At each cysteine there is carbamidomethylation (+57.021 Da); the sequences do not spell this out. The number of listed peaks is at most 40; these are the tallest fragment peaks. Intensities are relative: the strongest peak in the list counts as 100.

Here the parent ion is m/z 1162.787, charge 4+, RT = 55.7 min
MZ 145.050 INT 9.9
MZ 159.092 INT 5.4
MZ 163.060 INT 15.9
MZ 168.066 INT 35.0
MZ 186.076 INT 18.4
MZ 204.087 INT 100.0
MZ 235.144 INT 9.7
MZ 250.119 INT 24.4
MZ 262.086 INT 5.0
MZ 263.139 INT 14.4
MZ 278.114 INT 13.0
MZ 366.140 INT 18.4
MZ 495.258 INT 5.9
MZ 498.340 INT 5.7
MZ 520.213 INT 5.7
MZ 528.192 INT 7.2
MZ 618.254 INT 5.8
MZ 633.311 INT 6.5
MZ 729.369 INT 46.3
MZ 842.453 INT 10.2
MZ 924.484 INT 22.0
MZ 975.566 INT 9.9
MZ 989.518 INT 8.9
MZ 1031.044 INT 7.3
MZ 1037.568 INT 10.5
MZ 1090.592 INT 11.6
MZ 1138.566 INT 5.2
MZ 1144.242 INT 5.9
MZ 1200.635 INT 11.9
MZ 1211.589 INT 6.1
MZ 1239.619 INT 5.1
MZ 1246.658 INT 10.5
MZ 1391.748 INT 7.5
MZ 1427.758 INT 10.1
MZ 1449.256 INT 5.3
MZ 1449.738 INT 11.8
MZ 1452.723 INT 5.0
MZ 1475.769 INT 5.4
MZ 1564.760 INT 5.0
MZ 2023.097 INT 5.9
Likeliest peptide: not identified
Observed mass: 4647.119 Da

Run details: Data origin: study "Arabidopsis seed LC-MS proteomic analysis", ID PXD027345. Species: Arabidopsis thaliana. The sample: strain: Columbia-0; material: germinating seeds; genotype: wild type; extract: total protein, chloroform/methanol precipitation, tryptic digest. Cleavage enzyme: trypsin. Run on Q Exactive HF, fragmented with HCD.